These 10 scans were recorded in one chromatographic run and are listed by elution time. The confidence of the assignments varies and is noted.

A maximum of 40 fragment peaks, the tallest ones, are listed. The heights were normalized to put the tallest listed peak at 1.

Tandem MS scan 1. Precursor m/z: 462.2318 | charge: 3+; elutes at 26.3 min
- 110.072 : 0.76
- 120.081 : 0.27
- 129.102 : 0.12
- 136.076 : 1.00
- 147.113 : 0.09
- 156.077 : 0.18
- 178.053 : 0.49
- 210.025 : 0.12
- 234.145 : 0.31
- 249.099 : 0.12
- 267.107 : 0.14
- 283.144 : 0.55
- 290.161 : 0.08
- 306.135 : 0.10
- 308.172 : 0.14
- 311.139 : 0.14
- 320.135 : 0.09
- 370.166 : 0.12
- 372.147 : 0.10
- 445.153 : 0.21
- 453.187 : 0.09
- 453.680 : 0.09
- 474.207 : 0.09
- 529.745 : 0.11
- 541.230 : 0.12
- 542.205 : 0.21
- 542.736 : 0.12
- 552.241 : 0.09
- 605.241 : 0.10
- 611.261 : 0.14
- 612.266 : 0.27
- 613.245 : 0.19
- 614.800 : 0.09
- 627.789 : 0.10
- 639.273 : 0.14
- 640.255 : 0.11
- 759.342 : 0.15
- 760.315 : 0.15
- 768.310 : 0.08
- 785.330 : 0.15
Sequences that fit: none found

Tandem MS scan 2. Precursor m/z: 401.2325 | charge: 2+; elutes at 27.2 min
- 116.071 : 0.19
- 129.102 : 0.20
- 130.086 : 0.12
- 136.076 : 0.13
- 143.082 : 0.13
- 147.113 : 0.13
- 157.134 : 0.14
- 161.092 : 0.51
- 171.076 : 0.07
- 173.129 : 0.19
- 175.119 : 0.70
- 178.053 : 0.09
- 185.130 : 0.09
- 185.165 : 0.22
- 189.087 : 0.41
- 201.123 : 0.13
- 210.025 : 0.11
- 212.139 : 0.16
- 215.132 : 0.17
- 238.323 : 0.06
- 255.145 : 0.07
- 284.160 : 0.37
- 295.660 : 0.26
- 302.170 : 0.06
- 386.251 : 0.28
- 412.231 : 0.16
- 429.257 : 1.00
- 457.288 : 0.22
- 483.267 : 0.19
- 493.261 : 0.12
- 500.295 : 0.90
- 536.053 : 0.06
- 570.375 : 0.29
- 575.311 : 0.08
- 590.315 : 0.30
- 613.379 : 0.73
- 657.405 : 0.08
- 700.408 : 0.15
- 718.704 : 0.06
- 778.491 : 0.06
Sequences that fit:
  TSLAPR[Deamidated]R, 0.90
Theoretical neutral mass: 800.4505 Da
Error: -0.0 ppm
Assignments: 157.13 is internal LA-28 | 161.09 is a2 | 171.08 is b2-18 | 173.13 is internal SL-28 | 175.12 is y1 | 185.13 is internal LA | 189.09 is b2 | 201.12 is internal SL | 255.15 is internal PR[Deamidated] | 284.16 is b3-18 | 302.17 is b3 | 412.23 is y3-17 | 429.26 is y3 | 483.27 is y4-17 | 500.30 is y4 | 613.38 is y5 | 700.41 is y6

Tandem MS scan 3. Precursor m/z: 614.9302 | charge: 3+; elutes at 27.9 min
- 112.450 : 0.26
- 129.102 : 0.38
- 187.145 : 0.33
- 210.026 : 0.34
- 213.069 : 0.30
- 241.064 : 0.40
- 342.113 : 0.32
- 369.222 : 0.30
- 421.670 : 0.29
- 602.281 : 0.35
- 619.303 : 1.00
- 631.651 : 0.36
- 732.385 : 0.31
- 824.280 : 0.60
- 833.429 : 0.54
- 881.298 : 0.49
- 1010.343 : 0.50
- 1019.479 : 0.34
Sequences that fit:
  C[Pyro-carbamidomethyl]PTC[Carbamidomethyl]HGQGETINDKDK, 0.40
Assignments: 129.10 is y1-18 | 213.07 is a2 | 241.06 is b2 | 342.11 is b3 | 602.28 is y5-17 | 619.30 is y5 | 732.39 is y6 | 824.28 is b7 | 833.43 is y7 | 881.30 is b8 | 1010.34 is b9

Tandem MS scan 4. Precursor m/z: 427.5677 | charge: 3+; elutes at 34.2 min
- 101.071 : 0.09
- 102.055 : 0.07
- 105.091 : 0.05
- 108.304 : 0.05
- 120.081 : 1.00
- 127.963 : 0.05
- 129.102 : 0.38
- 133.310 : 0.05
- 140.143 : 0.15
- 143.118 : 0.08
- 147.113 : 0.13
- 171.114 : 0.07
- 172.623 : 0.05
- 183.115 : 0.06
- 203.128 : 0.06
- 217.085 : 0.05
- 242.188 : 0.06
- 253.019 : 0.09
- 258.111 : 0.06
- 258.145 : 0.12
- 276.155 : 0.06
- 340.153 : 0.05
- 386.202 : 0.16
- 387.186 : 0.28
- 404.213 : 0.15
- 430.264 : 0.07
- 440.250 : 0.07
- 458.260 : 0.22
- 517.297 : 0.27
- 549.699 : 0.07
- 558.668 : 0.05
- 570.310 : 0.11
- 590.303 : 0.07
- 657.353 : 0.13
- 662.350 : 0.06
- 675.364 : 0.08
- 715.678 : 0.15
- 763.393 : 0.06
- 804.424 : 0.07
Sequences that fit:
  KLSEFGTIQEK via the M+1 peak, 0.99
Theoretical neutral mass: 1278.6820 Da
Assignments: 101.07 is imm Q | 102.06 is imm E | 120.08 is imm F | 129.10 is y1-18 | 147.11 is y1 | 242.19 is b2 | 258.15 is y2-18 | 276.16 is y2 | 386.20 is y3-18 | 387.19 is y3-17 | 404.21 is y3 | 430.26 is a4 | 440.25 is b4-18 | 458.26 is b4 | 517.30 is y4 | 657.35 is y6-18 | 662.35 is b6 | 675.36 is y6 | 763.39 is b7 | 804.42 is y7-18

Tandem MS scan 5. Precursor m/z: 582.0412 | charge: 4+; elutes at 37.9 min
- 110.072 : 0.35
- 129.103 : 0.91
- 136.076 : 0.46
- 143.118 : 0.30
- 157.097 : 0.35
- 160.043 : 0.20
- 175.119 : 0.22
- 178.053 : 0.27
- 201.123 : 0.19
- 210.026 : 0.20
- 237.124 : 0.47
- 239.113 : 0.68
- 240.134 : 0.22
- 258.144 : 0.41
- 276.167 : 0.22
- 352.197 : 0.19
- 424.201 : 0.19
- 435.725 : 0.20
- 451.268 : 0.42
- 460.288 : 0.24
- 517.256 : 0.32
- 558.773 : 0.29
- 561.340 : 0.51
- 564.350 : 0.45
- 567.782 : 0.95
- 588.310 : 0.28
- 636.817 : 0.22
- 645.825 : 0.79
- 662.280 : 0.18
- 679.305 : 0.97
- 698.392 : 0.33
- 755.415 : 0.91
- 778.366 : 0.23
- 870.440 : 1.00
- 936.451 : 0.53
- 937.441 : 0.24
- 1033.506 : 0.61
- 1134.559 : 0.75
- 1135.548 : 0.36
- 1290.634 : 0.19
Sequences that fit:
  KYSQGN[Deamidated]VSAVGVTYDGHTALTR, 0.80
  KYSQ[Deamidated]GNVSAVGVTYDGHTALTR, 0.15
Assignments, taking the likeliest candidate: 110.07 is imm H | 129.10 is internal VG-28 | 136.08 is imm Y | 157.10 is internal VG | 175.12 is y1 | 201.12 is internal VT | 239.11 is internal HT | 240.13 is internal VSA-18 | 258.14 is internal VSA | 276.17 is y2 | 424.20 is b8-18(2+) | 435.73 is y8(2+) | 460.29 is y4 | 517.26 is y9(2+) | 558.77 is y10-18(2+) | 561.34 is y5 | 567.78 is y10(2+) | 636.82 is y12-18(2+) | 645.83 is y12(2+) | 662.28 is b6-17 | 679.31 is b6 | 698.39 is y6 | 755.42 is y7 | 778.37 is b7 | 870.44 is y8 | 936.45 is b9 | 1033.51 is y9 | 1134.56 is y10 | 1290.63 is y12

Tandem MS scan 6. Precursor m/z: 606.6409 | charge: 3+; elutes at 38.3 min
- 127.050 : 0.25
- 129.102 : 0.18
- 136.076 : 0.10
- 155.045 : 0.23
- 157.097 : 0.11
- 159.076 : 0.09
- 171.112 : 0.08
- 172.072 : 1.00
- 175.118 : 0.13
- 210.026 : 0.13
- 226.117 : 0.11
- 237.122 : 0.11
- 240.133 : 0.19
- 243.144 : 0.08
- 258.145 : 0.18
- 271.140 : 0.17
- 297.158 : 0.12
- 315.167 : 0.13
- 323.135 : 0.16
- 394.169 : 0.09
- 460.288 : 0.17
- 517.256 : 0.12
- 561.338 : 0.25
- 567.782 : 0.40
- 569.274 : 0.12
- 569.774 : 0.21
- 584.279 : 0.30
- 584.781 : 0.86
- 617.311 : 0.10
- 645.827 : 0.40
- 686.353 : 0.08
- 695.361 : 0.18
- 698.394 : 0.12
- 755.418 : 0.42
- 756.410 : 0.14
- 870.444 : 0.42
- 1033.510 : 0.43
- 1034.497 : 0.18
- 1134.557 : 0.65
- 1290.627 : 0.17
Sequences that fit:
  GNVSAVGVTYDGHTALTR, 0.99
Theoretical neutral mass: 1816.9068 Da
Error: -3.2 ppm
Assignments: 129.10 is internal VG-28 | 136.08 is imm Y | 155.05 is b2-17 | 157.10 is internal VG | 159.08 is internal SA | 171.11 is internal AV | 172.07 is b2 | 175.12 is y1 | 240.13 is internal VSA-18 | 243.14 is a3 | 258.15 is internal VSA | 271.14 is b3 | 315.17 is internal SAVG | 460.29 is y4 | 517.26 is y9(2+) | 561.34 is y5 | 567.78 is y10(2+) | 617.31 is y11(2+) | 645.83 is y12(2+) | 686.35 is y13-18(2+) | 695.36 is y13(2+) | 698.39 is y6 | 755.42 is y7 | 870.44 is y8 | 1033.51 is y9 | 1134.56 is y10

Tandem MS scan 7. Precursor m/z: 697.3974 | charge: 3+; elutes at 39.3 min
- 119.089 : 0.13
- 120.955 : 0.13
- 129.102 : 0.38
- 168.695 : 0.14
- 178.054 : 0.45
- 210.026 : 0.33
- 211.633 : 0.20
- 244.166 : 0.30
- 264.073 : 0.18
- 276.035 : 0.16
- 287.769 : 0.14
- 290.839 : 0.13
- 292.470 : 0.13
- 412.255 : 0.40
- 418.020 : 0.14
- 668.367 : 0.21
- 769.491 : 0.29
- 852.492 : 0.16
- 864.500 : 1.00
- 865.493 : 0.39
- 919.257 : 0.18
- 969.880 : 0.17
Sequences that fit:
  KLATQ[Deamidated]LRGPLM[Oxidation]PVQQPAPK, 0.50
Assignments: 129.10 is y1-18 | 244.17 is y2 | 412.26 is y4 | 668.37 is y6 | 852.49 is b8-17 | 864.50 is y8

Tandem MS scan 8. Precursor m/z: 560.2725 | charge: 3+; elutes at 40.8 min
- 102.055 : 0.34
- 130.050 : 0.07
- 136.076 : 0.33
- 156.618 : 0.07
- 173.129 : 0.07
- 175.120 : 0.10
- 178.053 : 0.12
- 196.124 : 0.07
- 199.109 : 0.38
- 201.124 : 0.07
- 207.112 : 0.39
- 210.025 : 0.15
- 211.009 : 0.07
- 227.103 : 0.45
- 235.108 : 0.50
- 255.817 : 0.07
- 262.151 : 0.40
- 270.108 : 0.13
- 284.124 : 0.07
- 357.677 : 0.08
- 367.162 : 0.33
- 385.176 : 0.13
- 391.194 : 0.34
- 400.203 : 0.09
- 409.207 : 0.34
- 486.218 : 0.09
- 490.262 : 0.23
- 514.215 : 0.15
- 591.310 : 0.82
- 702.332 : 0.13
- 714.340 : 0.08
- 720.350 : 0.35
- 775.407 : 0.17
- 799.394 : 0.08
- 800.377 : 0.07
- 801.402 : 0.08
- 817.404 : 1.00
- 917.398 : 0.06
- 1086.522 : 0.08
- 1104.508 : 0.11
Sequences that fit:
  YALPEGTEPETVESR via the M+1 peak, 0.99
Theoretical neutral mass: 1676.7893 Da
Assignments: 102.06 is imm E | 136.08 is imm Y | 173.13 is internal TV-28 | 175.12 is y1 | 199.11 is internal PE-28 | 201.12 is internal TV | 207.11 is a2 | 227.10 is internal PE | 235.11 is b2 | 262.15 is y2 | 284.12 is internal PEG | 391.19 is y3 | 400.20 is y7-18(2+) | 409.21 is y7(2+) | 490.26 is y4 | 514.22 is internal PEGTE | 591.31 is y5 | 714.34 is b7-18 | 720.35 is y6 | 799.39 is y7-18 | 800.38 is y7-17 | 817.40 is y7 | 1104.51 is y10

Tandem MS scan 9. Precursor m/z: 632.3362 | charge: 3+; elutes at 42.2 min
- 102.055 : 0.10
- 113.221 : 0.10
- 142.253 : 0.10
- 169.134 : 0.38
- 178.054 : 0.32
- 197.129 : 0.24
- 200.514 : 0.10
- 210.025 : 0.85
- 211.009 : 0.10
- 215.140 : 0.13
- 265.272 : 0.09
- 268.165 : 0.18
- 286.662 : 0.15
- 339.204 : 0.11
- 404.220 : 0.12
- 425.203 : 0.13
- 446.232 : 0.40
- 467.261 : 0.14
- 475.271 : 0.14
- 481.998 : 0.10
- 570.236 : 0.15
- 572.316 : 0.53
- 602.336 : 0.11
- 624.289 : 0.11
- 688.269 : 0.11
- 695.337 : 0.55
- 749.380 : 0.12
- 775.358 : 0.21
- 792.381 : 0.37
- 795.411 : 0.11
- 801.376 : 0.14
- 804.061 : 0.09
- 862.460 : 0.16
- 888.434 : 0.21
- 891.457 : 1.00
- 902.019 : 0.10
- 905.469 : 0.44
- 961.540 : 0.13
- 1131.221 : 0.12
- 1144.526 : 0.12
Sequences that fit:
  KFTREEIVPVAAQYDK via the M+1 peak, 0.40
Assignments: 102.06 is imm E | 268.17 is internal PVA | 339.20 is internal PVAA | 425.20 is y3 | 446.23 is y8(2+) | 467.26 is internal PVAAQ | 695.34 is y6 | 891.46 is y8

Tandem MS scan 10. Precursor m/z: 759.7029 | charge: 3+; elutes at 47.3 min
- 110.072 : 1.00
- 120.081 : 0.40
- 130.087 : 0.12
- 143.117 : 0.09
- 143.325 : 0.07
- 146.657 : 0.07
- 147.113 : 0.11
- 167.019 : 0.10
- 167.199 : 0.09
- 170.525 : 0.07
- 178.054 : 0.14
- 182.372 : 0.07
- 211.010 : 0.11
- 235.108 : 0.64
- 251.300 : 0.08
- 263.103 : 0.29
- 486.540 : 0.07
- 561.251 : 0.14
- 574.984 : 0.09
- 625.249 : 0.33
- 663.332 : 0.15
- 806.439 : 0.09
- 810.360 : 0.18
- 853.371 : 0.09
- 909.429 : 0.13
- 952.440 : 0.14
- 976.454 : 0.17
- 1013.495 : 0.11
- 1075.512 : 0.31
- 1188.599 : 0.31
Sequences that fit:
  DFFTNHTLVLHVARSEM[Oxidation]DK via the M+1 peak, 0.60
Assignments: 110.07 is imm H | 120.08 is imm F | 130.09 is y1-17 | 147.11 is y1 | 235.11 is a2 | 263.10 is b2 | 561.25 is y5-64 | 625.25 is b5 | 663.33 is b11(2+) | 976.45 is b8 | 1075.51 is b9 | 1188.60 is b10

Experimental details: Protein cleavage by trypsin. Setup: Q Exactive, HCD.